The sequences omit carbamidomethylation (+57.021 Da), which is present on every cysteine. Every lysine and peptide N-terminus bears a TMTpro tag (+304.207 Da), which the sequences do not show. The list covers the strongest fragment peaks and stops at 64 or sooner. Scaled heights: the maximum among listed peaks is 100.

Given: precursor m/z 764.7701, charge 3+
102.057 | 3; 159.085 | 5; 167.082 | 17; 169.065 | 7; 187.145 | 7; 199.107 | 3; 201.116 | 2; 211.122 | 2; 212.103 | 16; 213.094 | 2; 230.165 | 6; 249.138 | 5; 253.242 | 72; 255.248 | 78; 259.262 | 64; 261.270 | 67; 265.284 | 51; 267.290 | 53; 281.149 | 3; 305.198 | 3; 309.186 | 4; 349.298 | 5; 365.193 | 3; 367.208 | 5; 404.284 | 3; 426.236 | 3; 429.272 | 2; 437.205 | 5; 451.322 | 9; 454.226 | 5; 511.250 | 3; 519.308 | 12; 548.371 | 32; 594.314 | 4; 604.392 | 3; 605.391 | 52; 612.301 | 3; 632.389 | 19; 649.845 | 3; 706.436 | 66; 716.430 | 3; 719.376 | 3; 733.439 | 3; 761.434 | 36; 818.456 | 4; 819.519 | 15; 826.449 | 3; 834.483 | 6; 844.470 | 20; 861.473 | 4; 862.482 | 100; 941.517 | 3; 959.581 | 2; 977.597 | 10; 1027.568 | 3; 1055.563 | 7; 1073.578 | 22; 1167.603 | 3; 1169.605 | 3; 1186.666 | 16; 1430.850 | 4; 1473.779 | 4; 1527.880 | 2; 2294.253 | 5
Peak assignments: 451.322 = y1 +K, 548.371 = y2 +P, 605.391 = y3 +G, 706.436 = y4 +T, 819.519 = y5 +L, 977.597 = y7 +GT, 404.284 = b1 +V, 519.308 = b2 +D, 632.389 = b3 +I, 761.434 = b4 +E, 862.482 = b5 +T, 1073.578 = b7 +PN, 1186.666 = b8 +L, 1473.779 = b11 +EGT, 959.581 = y7-H2O, 844.470 = b5-H2O, 941.517 = b6-H2O, 1055.563 = b7-H2O, 604.392 = a3, 733.439 = a4, 834.483 = a5, 199.107 = internal-TP, 212.103 = internal-PN, 426.236 = internal-TPNL, 454.226 = internal-PNLE, 511.250 = internal-PNLEG, 612.301 = internal-PNLEGT
Match: VDIETPNLEGTLTGPK (prob. 0.99)
Mods: only the fixed ones; Chemical formula: C89[13C]14H172N20[15N]4O33; Backbone bonds with an ion: 13 of 15; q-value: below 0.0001; Measured neutral mass: 2291.288 Da; Stretches of unproven order: P6-N7, G10-T11

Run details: This one is from Cricetulus griseus. Recorded for this sample: run type: fraction series; strain: CHO-K1 GS; material: cells; extract: tryptic peptides, high pH reversed-phase fraction; fraction: fraction 3. The enzyme used for digestion was trypsin. These spectra were measured on timsTOF Pro.